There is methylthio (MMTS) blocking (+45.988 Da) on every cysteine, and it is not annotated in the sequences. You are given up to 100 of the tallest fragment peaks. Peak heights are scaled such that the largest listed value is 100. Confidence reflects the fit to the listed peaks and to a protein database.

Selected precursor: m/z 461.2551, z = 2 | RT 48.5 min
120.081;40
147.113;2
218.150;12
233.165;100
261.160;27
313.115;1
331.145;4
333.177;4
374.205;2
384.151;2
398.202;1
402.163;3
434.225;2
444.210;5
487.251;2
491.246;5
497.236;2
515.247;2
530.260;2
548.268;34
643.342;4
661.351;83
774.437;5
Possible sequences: {"FILGGTDAK": "50%", "FLLGGTDAK": "50%"}
These differ only by I and L, which have the same mass.
Observed mass: 920.496 Da
What each peak is, taking the likeliest candidate:
  120.081 Imm-F
  147.113 y1+
  218.150 y2+
  233.165 a2+
  261.160 b2+
  333.177 y3+
  434.225 y4+
  491.246 y5+
  530.260 y6-H2O+
  548.268 y6+
  643.342 y7-H2O+
  661.351 y7+
  774.437 y8+

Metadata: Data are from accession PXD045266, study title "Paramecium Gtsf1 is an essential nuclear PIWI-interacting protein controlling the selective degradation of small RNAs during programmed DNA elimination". Species sampled: Paramecium triaurelia. The study asks how germline-specific scnRNAs are selected during programmed DNA elimination in Paramecium and identifies Gtsf1 as a Ptiwi09 partner. For the proteomics, 3xFLAG-Ptiwi09-expressing cells and non-transformed control cells near the onset of autogamy were used for anti-FLAG immunoprecipitation. Co-purified proteins were compared by label-free MS: four Ptiwi09 IP replicates against two control IP replicates. The sample: strain: 51; material: whole cells; time: about 1.5 h before onset of autogamy; extract: anti-FLAG immunoprecipitation. The protease used was trypsin. Measurements were performed with LTQ Orbitrap Elite as the instrument.